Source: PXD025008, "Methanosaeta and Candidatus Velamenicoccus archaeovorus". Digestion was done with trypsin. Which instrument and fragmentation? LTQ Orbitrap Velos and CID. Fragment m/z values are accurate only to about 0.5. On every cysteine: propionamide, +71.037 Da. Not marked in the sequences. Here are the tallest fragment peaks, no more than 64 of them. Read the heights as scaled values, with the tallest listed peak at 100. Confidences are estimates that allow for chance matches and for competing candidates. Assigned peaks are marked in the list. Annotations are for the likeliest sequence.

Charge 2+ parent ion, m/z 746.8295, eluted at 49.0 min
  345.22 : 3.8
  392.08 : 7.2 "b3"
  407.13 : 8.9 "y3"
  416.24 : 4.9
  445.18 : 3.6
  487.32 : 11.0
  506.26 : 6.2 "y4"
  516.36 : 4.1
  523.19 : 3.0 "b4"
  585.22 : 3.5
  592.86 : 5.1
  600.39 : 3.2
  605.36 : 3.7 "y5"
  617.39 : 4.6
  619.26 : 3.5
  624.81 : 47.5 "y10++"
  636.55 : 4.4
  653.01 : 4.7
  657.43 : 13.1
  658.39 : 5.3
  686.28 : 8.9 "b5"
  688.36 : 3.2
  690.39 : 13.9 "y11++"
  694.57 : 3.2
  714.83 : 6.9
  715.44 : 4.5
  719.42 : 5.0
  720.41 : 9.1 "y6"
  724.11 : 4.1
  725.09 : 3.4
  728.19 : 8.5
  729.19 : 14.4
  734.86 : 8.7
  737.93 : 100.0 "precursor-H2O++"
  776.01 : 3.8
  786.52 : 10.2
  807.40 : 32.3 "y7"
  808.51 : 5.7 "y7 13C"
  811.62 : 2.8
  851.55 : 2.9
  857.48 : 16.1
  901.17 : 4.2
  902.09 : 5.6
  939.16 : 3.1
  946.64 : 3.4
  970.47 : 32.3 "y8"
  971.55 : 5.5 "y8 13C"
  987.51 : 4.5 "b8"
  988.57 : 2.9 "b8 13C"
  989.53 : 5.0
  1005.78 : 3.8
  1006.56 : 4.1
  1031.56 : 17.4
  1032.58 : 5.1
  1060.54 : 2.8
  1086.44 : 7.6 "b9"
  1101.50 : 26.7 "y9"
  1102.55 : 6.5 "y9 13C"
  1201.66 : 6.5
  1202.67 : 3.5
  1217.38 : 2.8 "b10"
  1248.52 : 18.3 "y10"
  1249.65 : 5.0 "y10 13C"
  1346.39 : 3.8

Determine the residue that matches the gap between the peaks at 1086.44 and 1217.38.
The two peaks differ by 130.94; this matches methionine (M), residue mass 131.04.

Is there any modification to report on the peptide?
Yes. The peptide carries the following: oxidation on M3.

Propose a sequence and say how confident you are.
LMM(ox)MYSDVVMEK (98%)

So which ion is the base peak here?
mz=737.93; ion=precursor-H2O++; description=the whole peptide after loss of water